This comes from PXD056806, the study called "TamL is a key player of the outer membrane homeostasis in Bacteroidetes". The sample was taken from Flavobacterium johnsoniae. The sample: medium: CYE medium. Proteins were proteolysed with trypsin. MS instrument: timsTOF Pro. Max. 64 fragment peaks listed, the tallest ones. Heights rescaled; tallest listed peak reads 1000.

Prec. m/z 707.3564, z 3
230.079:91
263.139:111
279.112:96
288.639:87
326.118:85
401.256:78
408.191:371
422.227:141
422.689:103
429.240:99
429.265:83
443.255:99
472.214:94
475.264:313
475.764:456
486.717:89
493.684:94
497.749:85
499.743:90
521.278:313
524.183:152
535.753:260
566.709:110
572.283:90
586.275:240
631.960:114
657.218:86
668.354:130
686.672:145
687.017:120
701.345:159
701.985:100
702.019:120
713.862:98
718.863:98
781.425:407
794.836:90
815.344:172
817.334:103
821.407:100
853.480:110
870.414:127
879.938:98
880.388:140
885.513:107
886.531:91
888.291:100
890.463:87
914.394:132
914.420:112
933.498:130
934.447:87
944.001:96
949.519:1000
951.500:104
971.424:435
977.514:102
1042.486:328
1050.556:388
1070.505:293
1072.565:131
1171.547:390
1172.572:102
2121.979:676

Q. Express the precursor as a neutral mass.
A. 2119.047 Da. Working: subtract the proton mass 1.00728 from the m/z, then multiply by 3.

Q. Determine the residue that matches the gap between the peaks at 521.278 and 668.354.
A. For a gap of 147.076, the match is phenylalanine (F), with residue mass 147.068.

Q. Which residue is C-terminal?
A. It is lysine (K).

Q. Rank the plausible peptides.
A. {"YKGDGMYVGVTPALFINM(+15.99)K": "confident, 99%"}

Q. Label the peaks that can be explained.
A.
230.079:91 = internal-GDG
263.139:111 = internal-YV
279.112:96 = unassigned
288.639:87 = unassigned
326.118:85 = unassigned
401.256:78 = unassigned
408.191:371 = y(3)
422.227:141 = unassigned
422.689:103 = unassigned
429.240:99 = unassigned
429.265:83 = unassigned
443.255:99 = unassigned
472.214:94 = unassigned
475.264:313 = y(8)^2+
475.764:456 = unassigned
486.717:89 = unassigned
493.684:94 = unassigned
497.749:85 = unassigned
499.743:90 = unassigned
521.278:313 = y(4)
524.183:152 = unassigned
535.753:260 = b(10)^2+
566.709:110 = unassigned
572.283:90 = unassigned
586.275:240 = b(11)^2+
631.960:114 = unassigned
657.218:86 = unassigned
668.354:130 = y(5)
686.672:145 = unassigned
687.017:120 = unassigned
701.345:159 = precursor-H2O^3+
701.985:100 = unassigned
702.019:120 = unassigned
713.862:98 = unassigned
718.863:98 = unassigned
781.425:407 = y(6)
794.836:90 = unassigned
815.344:172 = b(7)
817.334:103 = unassigned
821.407:100 = unassigned
853.480:110 = unassigned
870.414:127 = unassigned
879.938:98 = unassigned
880.388:140 = unassigned
885.513:107 = unassigned
886.531:91 = unassigned
888.291:100 = unassigned
890.463:87 = unassigned
914.394:132 = unassigned
914.420:112 = b(8)
933.498:130 = unassigned
934.447:87 = unassigned
944.001:96 = unassigned
949.519:1000 = y(8)
951.500:104 = unassigned
971.424:435 = b(9)
977.514:102 = unassigned
1042.486:328 = unassigned
1050.556:388 = y(9)
1070.505:293 = b(10)
1072.565:131 = unassigned
1171.547:390 = b(11)
1172.572:102 = unassigned
2121.979:676 = unassigned

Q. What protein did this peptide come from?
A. Outer membrane protein beta-barrel domain-containing protein (SAMN05444388_101417, O30488), residues 131 to 149.

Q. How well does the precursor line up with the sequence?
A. Using the theoretical m/z of 707.3567, one obtains an error of -0.4 ppm.